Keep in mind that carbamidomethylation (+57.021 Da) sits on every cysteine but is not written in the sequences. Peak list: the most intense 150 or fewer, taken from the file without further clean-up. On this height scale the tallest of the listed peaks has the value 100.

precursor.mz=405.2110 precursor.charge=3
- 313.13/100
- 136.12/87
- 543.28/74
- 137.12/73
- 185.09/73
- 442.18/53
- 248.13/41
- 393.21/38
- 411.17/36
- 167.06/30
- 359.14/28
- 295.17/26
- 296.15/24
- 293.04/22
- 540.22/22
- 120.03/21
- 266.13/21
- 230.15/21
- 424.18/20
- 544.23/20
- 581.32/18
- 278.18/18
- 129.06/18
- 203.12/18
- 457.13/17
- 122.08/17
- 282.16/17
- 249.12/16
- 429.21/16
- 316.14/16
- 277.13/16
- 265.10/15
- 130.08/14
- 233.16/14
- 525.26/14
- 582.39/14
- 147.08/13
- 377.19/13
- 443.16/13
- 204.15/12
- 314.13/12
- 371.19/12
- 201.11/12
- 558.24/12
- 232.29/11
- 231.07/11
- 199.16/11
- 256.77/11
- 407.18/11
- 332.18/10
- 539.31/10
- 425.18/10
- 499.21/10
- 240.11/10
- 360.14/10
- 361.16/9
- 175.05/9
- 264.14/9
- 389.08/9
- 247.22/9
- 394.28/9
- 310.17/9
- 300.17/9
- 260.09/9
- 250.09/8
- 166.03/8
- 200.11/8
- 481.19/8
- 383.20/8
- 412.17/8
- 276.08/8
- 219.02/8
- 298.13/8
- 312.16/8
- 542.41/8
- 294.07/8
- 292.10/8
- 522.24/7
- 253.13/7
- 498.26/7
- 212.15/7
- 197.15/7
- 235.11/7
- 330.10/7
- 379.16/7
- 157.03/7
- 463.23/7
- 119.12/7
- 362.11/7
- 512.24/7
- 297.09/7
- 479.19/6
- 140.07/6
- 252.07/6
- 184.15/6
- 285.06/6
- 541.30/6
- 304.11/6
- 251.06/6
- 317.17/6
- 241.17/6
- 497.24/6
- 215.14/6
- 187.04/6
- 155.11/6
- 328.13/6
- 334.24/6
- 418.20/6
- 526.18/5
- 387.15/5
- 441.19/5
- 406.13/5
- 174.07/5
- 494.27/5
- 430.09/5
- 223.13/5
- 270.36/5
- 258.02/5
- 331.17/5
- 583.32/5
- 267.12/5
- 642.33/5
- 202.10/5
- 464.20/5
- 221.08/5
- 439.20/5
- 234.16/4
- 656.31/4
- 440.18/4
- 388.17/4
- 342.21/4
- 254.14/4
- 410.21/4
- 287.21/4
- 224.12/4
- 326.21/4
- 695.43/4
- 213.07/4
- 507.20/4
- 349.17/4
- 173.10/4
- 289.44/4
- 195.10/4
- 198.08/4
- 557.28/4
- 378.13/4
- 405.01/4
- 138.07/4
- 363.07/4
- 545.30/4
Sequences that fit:
* EK[Label:13C(6)15N(2)]YEITEQR[Label:13C(6)15N(4)]: 99%
Calculated monoisotopic mass: 1212.6105 Da | Precursor error: +0.5 ppm | Intensity explained: 36% | Bonds covered: 7 of 8 | Source protein: Large ribosomal subunit protein eL6 (RPL6, Q02878) | Location: 238-246 | Species: Homo sapiens | Precursor neutral mass: 1212.611 Da
What each peak is: 136.12: immonium Y, 167.06: y1-18, 185.09: y1, 248.13: b2-18, 266.13: b2, 295.17: y2-18, 313.13: y2, 393.21: y6^2, 411.17: b3-18, 424.18: y3-18, 429.21: b3, 430.09: b3 M+1, 442.18: y3, 443.16: y3 M+1, 543.28: y4, 544.23: y4 M+1, 558.24: b4, 656.31: y5

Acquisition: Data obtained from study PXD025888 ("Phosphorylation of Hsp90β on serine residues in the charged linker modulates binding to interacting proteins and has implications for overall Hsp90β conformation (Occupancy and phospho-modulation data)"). Source species: Homo sapiens. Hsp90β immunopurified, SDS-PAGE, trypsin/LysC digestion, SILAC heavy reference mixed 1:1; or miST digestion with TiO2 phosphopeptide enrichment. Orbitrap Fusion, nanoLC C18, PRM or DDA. Tandem mass spectra were obtained on Orbitrap Fusion. MS2 resolution: low (0.5 m/z tolerance).